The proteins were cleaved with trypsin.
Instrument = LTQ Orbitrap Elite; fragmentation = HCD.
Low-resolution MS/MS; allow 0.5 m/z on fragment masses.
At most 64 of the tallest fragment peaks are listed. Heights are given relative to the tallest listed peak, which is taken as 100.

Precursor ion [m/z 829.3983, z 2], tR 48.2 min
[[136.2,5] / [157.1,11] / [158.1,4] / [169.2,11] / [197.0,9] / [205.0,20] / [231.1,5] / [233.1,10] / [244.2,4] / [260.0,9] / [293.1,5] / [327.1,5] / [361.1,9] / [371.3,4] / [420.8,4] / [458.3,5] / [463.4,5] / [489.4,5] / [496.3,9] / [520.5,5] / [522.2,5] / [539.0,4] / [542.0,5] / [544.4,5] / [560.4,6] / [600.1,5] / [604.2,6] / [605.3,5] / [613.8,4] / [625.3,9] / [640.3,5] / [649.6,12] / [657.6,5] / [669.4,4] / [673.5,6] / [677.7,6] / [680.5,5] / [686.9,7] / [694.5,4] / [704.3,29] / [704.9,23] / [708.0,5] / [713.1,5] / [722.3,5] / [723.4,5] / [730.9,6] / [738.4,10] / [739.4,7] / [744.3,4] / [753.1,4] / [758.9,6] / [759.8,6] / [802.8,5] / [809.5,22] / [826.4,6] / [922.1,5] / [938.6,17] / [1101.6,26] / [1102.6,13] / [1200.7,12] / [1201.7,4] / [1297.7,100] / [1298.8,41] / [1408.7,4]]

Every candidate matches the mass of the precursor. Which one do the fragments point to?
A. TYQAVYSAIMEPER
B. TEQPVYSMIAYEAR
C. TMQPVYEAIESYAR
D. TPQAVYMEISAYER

(C)
Match counts for b and y ions: 0 for A, 2 for B, 13 for C and 3 for D.

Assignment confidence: almost certain
Ions assigned: y11 = 1297.7, y11 13C = 1298.8, y9 = 1101.6, y7 = 809.5, a2 = 205.0, y8 = 938.6, y9 13C = 1102.6, y10 = 1200.7, y11 2+ = 649.6, y1-H2O = 157.1, y6 = 738.4, b2 = 233.1, b3 = 361.1, y5 = 625.3, y4 = 496.3, b4 = 458.3, imm Y = 136.2, y10 13C = 1201.7, y12-NH3 = 1408.7